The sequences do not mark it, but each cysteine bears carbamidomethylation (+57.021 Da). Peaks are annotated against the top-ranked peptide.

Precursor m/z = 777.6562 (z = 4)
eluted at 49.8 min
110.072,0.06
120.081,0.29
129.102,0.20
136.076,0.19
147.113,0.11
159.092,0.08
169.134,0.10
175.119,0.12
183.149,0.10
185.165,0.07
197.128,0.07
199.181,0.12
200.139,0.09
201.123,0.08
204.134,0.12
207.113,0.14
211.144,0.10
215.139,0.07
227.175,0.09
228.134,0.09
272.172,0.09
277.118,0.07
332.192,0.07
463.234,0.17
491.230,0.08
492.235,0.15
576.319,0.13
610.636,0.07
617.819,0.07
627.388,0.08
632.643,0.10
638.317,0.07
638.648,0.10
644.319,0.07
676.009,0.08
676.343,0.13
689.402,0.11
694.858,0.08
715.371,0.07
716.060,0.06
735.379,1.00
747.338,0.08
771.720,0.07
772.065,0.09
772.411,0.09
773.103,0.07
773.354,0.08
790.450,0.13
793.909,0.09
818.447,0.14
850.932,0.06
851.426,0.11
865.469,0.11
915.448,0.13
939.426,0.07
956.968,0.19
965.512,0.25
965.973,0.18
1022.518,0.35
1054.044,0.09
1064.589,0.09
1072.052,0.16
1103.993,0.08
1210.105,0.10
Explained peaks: 147.113 (y1 +K), 204.134 (y2 +G), 332.192 (y3 +Q), 463.234 (y4 +M), 576.319 (y5 +L), 689.402 (y6 +I), 818.447 (y7 +E), 965.512 (y8 +F), 1064.589 (y9 +V), 617.819 (b10++), 694.858 (b12++ +PG), 793.909 (b14++ +PT), 850.932 (b15++ +N), 915.448 (b16++ +E), 610.636 (b16+++), 965.973 (b17++ +T), 644.319 (b17+++), 1022.518 (b18++ +L), 1072.052 (b19++ +V), 1210.105 (b21++ +FE), 129.102 (y1-H2O), 956.968 (b17-H2O++), 207.113 (a2), 197.128 (TL-H2O internal), 199.181 (IL-CO internal), 215.139 (TL internal), 227.175 (IL internal), 277.118 (FE internal), 120.081 (imm F), 136.076 (imm Y), 851.426 (b15++ isotope)
Sequences that fit: {"SFNRPERLYAPGPTNETLVFEILMQGK": "firm, 99%"}
Modified residues: none
Chemical formula: C140H219N37O41S
Monoisotopic mass: 3106.5910 Da
Bond coverage: 15 of 26
Neutral mass: 3106.596 Da
Residues the ladder does not order: S1-A10, P11-G12, P13-T14

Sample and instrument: The spectra were recorded with HCD fragmentation. Source: synthetic peptides.